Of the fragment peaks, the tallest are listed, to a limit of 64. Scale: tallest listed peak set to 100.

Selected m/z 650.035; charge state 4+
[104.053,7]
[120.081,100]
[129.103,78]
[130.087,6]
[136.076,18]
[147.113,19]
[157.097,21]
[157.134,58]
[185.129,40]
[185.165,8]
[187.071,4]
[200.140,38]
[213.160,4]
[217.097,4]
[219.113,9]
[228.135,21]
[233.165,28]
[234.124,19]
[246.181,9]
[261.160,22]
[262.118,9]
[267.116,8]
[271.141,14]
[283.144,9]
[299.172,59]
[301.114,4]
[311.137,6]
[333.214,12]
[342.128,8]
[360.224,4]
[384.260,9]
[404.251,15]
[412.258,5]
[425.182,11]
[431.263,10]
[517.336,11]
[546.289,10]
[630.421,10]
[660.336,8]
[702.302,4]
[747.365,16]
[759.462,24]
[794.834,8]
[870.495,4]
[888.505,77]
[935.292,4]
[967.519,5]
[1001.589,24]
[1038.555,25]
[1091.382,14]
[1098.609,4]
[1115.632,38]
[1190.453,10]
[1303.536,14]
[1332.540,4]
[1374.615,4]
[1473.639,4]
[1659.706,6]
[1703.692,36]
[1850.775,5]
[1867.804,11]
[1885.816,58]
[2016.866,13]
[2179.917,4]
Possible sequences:
1) GVNFYMPEDVLVADDFSNDANVK with a calcium ion in place of two protons (+37.947 Da); the site is not settled, 0.90
Neutral mass: 2596.111 Da
Fragment annotation: 120.081 is Imm-F; 129.103 is a2; 1885.816 is y17; 1703.692 is b15; 157.097 is b2; 147.113 is y1; 234.124 is NF-CO internal; 136.076 is Imm-Y; 747.365 is y7; 1091.382 is b9; 1303.536 is b11; 271.141 is b3; 2016.866 is y18; 1867.804 is y17-H2O; 425.182 is NFY internal; 431.263 is y4; 546.289 is y5; 1190.453 is b10; 283.144 is FY-CO internal; 262.118 is NF internal; 246.181 is y2; 660.336 is y6; 185.165 is VL-CO internal; 104.053 is Imm-M; 130.087 is y1-NH3; 311.137 is FY internal; 1659.706 is y15; 1850.775 is b16; 360.224 is y3; 213.160 is VL internal; 1473.639 is b13; 187.071 is AD internal; 301.114 is NDA internal; 2179.917 is y19

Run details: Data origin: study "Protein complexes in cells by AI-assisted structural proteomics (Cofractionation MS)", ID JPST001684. The origin of the sample is Bacillus subtilis subsp. subtilis str. 168. The sample: strain: 168. Peptides were produced with trypsin as the protease. The experiment used Q Exactive as its mass spectrometer.